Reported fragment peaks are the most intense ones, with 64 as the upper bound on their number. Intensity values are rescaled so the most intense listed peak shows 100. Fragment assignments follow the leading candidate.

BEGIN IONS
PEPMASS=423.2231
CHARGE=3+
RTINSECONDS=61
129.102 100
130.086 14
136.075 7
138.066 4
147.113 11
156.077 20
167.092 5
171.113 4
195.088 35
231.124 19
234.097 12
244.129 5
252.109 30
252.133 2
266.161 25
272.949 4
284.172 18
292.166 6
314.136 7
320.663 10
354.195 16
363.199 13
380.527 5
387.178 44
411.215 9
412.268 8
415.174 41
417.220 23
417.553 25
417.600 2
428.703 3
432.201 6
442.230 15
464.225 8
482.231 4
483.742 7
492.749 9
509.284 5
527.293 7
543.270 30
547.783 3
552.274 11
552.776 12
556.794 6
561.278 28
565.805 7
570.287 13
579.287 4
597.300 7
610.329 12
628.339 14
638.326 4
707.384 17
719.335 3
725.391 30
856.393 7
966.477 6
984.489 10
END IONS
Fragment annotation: y1 (147.113), y2 (284.172), y3 (412.268), y4 (527.293), y5 (628.339), y6 (725.391), y6^2 (363.199), y10^2 (565.805), b2 (195.088), b3 (252.109), b4 (415.174), b5 (543.270), b6^2 (320.663), b8 (856.393), b8^2 (428.703), b9 (984.489), b9^2 (492.749), b10^2 (561.278), y1-H2O (129.102), y1-NH3 (130.086), y2-H2O (266.161), y4-H2O (509.284), y5-H2O (610.329), y6-H2O (707.384), y6-H2O^2 (354.195), y10-H2O^2 (556.794), b3-H2O (234.097), b9-H2O (966.477), b9-H2O^2 (483.742), b10-H2O^2 (552.274), a2 (167.092), a4 (387.178), precursor-H2O^3 (417.220), precursor-NH3^3 (417.553), internal-DK (244.129), internal-YK (292.166), internal-PTD (314.136), internal-KPTD (442.230), internal-PTDKH (579.287), imm. Y (136.075), b10-H2O^2 iso1 (552.776)
Top candidate: HGGYKPTDKHK [0.99]
Mods: none; Elemental formula: C56H86N18O16; Mass error: +0.4 ppm; Intensity explained: 85%; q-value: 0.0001

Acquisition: This one is from Mus musculus. Recorded for this sample: material: tibialis anterior muscle (pooled); extract: diGly (K-ε-GG) ubiquitin remnant peptide enrichment. Proteolysis was carried out with trypsin. The measurements used Orbitrap Fusion Lumos as the mass spectrometer and HCD for fragmentation.